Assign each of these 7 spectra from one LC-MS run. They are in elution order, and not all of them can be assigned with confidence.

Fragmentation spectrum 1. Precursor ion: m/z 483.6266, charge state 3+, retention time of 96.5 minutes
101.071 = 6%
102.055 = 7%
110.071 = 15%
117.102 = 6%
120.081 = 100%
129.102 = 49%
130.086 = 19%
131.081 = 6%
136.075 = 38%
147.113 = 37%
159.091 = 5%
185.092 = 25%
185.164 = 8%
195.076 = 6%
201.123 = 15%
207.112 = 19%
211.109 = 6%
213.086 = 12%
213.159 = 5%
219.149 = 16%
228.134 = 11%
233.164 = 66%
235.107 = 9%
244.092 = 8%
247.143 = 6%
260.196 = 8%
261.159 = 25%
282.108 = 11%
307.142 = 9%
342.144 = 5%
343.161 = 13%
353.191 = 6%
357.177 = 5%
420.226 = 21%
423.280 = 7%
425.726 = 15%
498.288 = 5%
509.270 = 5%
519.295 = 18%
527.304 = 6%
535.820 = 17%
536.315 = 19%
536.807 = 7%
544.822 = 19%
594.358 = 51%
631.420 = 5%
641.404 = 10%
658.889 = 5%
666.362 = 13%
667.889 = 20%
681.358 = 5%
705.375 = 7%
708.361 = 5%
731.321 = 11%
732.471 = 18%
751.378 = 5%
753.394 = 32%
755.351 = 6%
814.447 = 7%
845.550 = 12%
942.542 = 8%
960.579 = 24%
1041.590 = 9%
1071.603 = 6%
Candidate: LFVQDLTTRVKK as its M+1 isotope - almost certain
Share of listed intensity explained: 58%
Stretches of unproven order: T8-K11
Labelled peaks: immonium F (120.08), a2 (233.16), y10++ (594.36), y1-H2O (129.10), y1 (147.11), b2 (261.16), y8 (960.58), y11++ (667.89), y9-NH3++ (536.32), y1-NH3 (130.09), y9++ (544.82), y6 (732.47), y9-H2O++ (535.82), int FV-CO (219.15), int VQD (343.16), y7 (845.55), int VQ (228.13), int QD (244.09), y7++ (423.28), immonium Q (101.07), y9-NH3 (1071.60), int FV (247.14), y5 (631.42), y11-H2O++ (658.89), int QDL (357.18)

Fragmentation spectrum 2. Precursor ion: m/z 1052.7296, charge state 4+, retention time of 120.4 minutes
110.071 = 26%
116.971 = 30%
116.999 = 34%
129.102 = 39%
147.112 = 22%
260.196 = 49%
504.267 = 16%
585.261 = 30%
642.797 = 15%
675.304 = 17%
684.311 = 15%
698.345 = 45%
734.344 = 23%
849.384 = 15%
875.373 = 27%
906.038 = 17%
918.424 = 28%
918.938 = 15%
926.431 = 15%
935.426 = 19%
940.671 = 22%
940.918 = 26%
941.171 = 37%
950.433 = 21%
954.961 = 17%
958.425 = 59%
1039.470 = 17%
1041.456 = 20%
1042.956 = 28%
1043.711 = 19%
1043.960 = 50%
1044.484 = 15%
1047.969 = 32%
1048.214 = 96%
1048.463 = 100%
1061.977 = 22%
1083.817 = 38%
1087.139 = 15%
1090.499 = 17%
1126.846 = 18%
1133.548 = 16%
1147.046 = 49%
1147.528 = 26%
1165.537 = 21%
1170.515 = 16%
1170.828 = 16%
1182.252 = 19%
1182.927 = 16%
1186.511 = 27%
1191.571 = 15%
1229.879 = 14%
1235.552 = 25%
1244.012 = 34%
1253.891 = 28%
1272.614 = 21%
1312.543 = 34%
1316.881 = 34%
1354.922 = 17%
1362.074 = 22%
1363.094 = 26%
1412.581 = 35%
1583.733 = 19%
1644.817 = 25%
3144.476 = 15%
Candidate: SSSSVHLMEPQTTVVHN(+0.98)ATDGIKGSTESC(+57.02)NTTTEDEDLK as its M+1 isotope - highly likely
Share of listed intensity explained: 60%
Stretches of unproven order: S1-V5, P10-T12, T13-V14, H16-N17, A18-D20, K23-E27, S28-C29, N30-T31, T33-D35, E36-D37
Labelled peaks: p-NH3++++ isotope (1048.46), p-NH3++++ (1048.21), b9 (958.43), y2 (260.20), b22++ (1147.05), b7 (698.35), y1-H2O (129.10), y30+++ (1083.82), y12 (1412.58), y24++ (1312.54), p-H2O++++ (1047.97), b6 (585.26), b17++ (918.42), y19++ (1042.96), y34+++ (1253.89), y22++ (1186.51), y24+++ (875.37), y10-H2O (1147.53), immonium H (110.07), b14-NH3++ (734.34), y25++ (1362.07), y1 (147.11), b20++ (1061.98), y8 (950.43), y10 (1165.54), y31+++ (1126.85), b21++ (1090.50), y32+++ (1170.52), y4 (504.27), y7 (849.38), b13-H2O++ (684.31), b12++ (642.80)

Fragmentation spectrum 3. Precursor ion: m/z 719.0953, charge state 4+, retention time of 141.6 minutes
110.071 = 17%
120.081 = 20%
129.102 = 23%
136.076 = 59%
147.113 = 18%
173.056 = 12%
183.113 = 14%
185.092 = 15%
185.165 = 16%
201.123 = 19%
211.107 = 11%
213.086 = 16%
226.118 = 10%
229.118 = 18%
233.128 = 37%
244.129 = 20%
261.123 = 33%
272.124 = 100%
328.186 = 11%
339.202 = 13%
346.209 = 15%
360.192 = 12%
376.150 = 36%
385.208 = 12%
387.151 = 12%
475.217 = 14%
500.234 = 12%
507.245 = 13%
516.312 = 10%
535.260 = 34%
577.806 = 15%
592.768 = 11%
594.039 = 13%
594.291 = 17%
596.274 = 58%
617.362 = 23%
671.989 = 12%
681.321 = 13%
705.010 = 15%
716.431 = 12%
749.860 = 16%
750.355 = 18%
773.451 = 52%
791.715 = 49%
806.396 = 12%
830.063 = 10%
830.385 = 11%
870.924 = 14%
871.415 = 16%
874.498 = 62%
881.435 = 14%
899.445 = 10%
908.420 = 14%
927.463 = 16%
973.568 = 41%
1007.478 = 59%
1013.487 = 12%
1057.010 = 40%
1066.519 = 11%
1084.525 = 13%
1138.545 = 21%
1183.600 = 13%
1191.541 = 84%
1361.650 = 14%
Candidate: GDVIDPYVC(+57.02)IEIHGIPADC(+57.02)SEQRTK as its M+1 isotope - almost certain
Share of listed intensity explained: 66%
Stretches of unproven order: G1-D2, G14-I15, P16-D18, C19-T24
Labelled peaks: b3 (272.12), y10 (1191.54), y17++ (1007.48), immonium Y (136.08), y10++ (596.27), y20+++ (791.72), y18++ (1057.01), int PY-CO (233.13), int DPY (376.15), int PY (261.12), y1-H2O (129.10), y19++ (1138.55), a3 (244.13), int ID-CO (201.12), y1 (147.11), int ID (229.12), y13++ isotope (750.36), immonium H (110.07), y13++ (749.86), int DP (213.09), y16++ (927.46), y18+++ (705.01), int DP-CO (185.09), y7 (908.42), int DPYV (475.22), y15++ (870.92), y12 (1361.65), int GIPA (339.20), y12++ (681.32), y17+++ (671.99), b4 (385.21), y14++ (806.40), b5 (500.23), int PYV (360.19), b2 (173.06), int DVI (328.19), y21+++ (830.06)

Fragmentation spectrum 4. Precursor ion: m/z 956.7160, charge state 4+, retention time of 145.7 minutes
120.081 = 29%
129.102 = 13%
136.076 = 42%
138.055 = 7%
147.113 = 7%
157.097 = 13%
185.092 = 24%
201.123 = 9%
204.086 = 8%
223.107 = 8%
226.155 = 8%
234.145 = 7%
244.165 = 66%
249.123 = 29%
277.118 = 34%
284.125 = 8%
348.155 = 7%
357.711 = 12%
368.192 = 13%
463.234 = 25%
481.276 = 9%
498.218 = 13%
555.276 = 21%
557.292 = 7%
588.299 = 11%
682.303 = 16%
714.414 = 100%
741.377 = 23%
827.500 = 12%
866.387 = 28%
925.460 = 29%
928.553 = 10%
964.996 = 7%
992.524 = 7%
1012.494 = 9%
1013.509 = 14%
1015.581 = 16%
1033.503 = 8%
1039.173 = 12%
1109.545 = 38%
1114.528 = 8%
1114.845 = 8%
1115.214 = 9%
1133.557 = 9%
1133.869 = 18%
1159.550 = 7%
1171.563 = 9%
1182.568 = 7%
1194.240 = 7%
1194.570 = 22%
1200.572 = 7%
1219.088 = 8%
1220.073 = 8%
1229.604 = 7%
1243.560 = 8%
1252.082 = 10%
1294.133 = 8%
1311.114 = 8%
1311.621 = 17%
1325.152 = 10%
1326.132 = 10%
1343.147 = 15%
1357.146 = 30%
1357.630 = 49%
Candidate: FEAC(+57.02)NYPLELYERVRM(+15.99)GPSSSPIPSPSPSPTDPK as its M+2 isotope - about even / FEAC(+57.02)NYPLELYERVRMGP(+15.99)SSSPIPSPSPSPTDPK as its M+2 isotope - less likely / FEAC(+57.02)NYPLELYERVRMGPSSSP(+15.99)IPSPSPSPTDPK as its M+2 isotope - less likely / FEAC(+57.02)NYP(+15.99)LELYERVRMGPSSSPIPSPSPSPTDPK as its M+2 isotope - less likely
These differ only in where the modification sits.
Labelled peaks for the leading candidate: y2 (244.17), immonium Y (136.08), y11 (1109.55), b2 (277.12), b23++ (1357.15), a2 (249.12), immonium F (120.08), y9 (925.46), y9++ (463.23), y7 (741.38), y11++ (555.28), y1-H2O (129.10), int PSPTD (498.22), b21++ (1252.08), y10 (1012.49), y2-H2O (226.16), b21-NH3++ (1243.56), y1 (147.11), b3 (348.16), y5 (557.29), y32+++ (1182.57)

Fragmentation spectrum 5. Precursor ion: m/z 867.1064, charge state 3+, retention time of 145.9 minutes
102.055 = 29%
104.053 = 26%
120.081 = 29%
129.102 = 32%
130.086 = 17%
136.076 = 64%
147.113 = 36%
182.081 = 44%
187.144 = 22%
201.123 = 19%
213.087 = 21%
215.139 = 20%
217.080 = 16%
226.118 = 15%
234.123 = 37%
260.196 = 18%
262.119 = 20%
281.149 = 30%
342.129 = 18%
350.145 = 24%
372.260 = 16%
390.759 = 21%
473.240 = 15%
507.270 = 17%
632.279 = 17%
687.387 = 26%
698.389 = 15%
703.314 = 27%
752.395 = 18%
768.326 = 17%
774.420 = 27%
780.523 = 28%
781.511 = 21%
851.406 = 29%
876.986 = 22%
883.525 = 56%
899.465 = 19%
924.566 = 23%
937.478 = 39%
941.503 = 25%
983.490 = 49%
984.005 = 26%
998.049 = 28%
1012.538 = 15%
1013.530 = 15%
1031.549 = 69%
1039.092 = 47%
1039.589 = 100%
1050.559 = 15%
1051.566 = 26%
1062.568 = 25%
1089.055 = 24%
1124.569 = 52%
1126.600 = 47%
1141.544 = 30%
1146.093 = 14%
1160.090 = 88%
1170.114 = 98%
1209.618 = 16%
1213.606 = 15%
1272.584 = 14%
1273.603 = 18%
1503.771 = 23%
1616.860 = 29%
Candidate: TISRIGSTTNPFLDIPHDPNAAVY - highly likely
Share of listed intensity explained: 36%
Peptide ends: one end was not made by the enzyme
Stretches of unproven order: T1-I2, S3-N10, P11-D14, P16-D18, P19-N20
Labelled peaks: b22++ (1160.09), b10 (1031.55), immonium Y (136.08), b21++ (1124.57), b18++ (983.49), y1 (182.08), y2 (281.15), b15 (1616.86), immonium F (120.08), b20++ (1089.06), int PHD (350.15), b14 (1503.77), a2 (187.14), b2 (215.14), b14++ (752.40), b10-H2O++ (507.27), int PHDPNA (632.28), b23++ (1209.62), b7-NH3 (698.39), b10-H2O (1013.53), int PFLD (473.24)

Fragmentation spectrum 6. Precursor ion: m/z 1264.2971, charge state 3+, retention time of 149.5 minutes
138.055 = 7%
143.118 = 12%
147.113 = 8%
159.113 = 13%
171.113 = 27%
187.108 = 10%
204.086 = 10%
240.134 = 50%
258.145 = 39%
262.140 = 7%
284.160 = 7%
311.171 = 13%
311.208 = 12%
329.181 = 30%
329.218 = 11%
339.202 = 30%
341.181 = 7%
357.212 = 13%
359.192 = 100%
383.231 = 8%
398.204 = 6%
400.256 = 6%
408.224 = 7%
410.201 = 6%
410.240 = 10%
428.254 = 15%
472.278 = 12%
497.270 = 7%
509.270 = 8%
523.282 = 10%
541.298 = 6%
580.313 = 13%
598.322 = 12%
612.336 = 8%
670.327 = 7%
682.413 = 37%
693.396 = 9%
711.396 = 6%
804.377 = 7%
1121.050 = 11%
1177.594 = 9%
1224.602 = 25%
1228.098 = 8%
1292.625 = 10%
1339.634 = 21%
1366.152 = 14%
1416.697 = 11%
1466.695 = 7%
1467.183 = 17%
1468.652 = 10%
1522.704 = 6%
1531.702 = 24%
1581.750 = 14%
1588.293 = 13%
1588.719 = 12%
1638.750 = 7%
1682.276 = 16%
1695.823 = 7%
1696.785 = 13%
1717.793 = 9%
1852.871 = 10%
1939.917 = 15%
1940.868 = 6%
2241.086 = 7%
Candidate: VASVASTLETTFETISTLSGVDLEN(+0.98)GTC(+57.02)SHPLIPDK - highly likely
Share of listed intensity explained: 78%
Stretches of unproven order: V1-A2, S6-T7, S16-L18, G20-V21, G26-S29, P31-L32
Labelled peaks: y3 (359.19), b3-H2O (240.13), b3 (258.15), y6 (682.41), int ASVA (329.18), b4-H2O (339.20), b2 (171.11), y11 (1224.60), y28++ (1531.70), y12 (1339.63), y27++ (1467.18), y18 (1939.92), b5 (428.25), y25++ (1366.15), y14 (1581.75), y15 (1696.79), y29++ (1588.29), b4 (357.21), int SV-CO (159.11), a2 (143.12), y4 (472.28), b7-H2O (598.32), a4 (329.22), y21++ (1121.05), y26++ (1416.70), y13 (1468.65), y17 (1852.87), int SV (187.11), y24++ (1292.63), y7++ (410.24), y22++ (1177.59), y1 (147.11), y23++ (1228.10), b6-H2O (497.27), y21 (2241.09), y3-H2O (341.18), y2 (262.14), y12++ (670.33), y28-H2O++ (1522.70), b8-H2O (711.40), a5 (400.26)

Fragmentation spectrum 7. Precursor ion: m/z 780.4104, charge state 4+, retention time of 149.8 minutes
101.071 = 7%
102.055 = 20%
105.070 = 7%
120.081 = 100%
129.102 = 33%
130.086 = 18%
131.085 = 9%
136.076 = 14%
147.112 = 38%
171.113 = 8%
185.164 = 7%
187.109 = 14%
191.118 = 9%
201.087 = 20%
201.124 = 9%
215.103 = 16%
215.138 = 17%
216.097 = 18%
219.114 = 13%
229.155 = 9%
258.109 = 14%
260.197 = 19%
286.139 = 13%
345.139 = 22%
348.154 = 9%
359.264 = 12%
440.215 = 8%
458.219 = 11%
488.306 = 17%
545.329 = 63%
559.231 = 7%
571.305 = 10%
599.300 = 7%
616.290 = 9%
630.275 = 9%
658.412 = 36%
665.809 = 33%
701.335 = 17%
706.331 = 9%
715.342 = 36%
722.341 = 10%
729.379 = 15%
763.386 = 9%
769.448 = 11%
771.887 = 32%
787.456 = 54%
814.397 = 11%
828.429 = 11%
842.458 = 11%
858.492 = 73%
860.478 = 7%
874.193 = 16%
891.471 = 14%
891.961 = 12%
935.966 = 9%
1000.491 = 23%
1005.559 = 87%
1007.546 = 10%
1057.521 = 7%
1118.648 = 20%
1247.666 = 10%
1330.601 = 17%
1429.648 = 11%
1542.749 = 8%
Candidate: DSEQVAELKQELATLKSQLN(+0.98)SQSVEITK as its M+1 isotope - less likely / DSEQVAELKQELATLKSQLNSQSVEITK as its M+2 isotope - less likely / DSEQVAELKQELATLKSQ(+0.98)LNSQSVEITK as its M+1 isotope - less likely
The extra dalton could be deamidation or an isotope peak.
Labelled peaks for the leading candidate: y1 (147.11), y1-H2O (129.10), b14++ (771.89), b9 (1000.49), immonium E (102.06), y1-NH3 (130.09), y8 (891.47), b15++ (828.43), y11 (1247.67), b6 (630.28), b14-NH3++ (763.39), b14 (1542.75), immonium Q (101.07), b5 (559.23)

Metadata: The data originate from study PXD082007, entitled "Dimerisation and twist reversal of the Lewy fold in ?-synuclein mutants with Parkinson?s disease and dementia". Sample organism: Homo sapiens. Conditions of this sample: material: brain; extract: sarkosyl-insoluble fraction; method: label-free LC-MS/MS, Q Exactive Plus. Digestion: trypsin. These are HCD spectra.